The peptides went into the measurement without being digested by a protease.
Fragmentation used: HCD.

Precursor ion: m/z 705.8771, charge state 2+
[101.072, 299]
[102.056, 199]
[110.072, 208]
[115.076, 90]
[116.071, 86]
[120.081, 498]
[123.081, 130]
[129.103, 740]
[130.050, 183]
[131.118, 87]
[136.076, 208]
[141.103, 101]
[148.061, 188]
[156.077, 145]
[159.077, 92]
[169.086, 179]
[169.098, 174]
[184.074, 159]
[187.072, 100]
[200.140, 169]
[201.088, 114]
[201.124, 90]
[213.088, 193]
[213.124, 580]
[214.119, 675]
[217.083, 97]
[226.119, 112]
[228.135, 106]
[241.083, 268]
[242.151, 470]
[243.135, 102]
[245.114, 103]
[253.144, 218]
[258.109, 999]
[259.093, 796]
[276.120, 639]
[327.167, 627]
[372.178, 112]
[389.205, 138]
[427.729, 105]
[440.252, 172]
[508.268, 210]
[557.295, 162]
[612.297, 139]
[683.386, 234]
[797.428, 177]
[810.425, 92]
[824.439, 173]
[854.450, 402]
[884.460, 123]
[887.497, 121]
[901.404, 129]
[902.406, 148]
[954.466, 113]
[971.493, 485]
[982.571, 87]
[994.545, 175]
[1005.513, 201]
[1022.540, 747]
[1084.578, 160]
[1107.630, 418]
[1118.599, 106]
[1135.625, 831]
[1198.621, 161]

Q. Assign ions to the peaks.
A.
y1 +E: 148.061
y2 +Q: 276.120
y3 +L: 389.205
y5 +PA: 557.295
y8 +RNG: 884.460
y9 +S: 971.493
y10 +L: 1084.578
y11 +N: 1198.621
b2 +[Acetyl]-AV: 213.124
b3 +N: 327.167
b4 +L: 440.252
b6 +SR: 683.386
b7 +N: 797.428
b8 +G: 854.450
b8^2+: 427.729
b10 +PA: 1022.540
b11 +L: 1135.625
y1-18: 130.050
y2-18: 258.109
y2-17: 259.093
y3-17: 372.178
y9-17: 954.466
b10-17: 1005.513
b11-17: 1118.599
a10: 994.545
a11: 1107.630
int PA-28: 141.103
int PA: 169.098
int NL-28: 200.140
int LS: 201.124
int VN: 214.119
int GPA: 226.119
int NL: 228.135
int LQ: 242.151
Q immonium: 101.072
E immonium: 102.056

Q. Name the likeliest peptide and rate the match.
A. [Acetyl]-AVNLSRNGPALQE (99%)

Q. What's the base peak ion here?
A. m/z 258.109 corresponds to y2-18, i.e. the last 2 residues (QE), charge 1+ after loss of water.

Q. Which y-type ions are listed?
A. y1, y2, y3, y5, y8, y9, y10 and y11.

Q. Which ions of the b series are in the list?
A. b2, b3, b4, b6, b7, b8, b10 and b11.